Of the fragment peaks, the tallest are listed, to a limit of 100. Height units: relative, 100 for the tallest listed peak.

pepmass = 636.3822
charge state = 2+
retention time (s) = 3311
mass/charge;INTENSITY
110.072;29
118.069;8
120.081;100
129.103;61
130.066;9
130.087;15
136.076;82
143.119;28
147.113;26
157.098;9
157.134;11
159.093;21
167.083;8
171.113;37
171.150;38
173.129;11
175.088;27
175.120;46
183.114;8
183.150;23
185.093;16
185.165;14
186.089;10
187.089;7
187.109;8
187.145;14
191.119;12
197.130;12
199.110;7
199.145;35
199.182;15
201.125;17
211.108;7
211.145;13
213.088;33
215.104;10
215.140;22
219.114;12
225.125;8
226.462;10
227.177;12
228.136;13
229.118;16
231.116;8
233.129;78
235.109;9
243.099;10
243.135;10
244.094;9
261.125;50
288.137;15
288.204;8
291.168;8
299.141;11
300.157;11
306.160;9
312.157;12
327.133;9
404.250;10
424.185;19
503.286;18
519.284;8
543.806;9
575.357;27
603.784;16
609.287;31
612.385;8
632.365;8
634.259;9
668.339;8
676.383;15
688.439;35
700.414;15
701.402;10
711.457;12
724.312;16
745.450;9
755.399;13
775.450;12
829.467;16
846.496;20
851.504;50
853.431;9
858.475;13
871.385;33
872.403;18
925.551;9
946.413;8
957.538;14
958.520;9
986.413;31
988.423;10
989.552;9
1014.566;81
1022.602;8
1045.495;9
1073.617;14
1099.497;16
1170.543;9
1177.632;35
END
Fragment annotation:
129.103,y1-H2O
130.087,y1-NH3
147.113,y1
171.150,a2
199.145,b2
291.168,y3
404.250,y4
519.284,y5
632.365,y6
745.450,y7
829.467,y8-NH3
846.496,y8
957.538,y9-NH3
1073.617,y10
Best candidate: VVVQTLLDIGSK
Match probability: 90%
Molecular formula: C57H102N14O18; Calculated mass: 1270.7497 Da; Mass error: +0.2 ppm; Intensity explained: 15%; Cleavages seen: 8 of 11; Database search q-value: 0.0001; Stretches of unproven order: V3-Q4, G10-S11

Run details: Proteolytic enzyme: trypsin. Fragmentation used: HCD.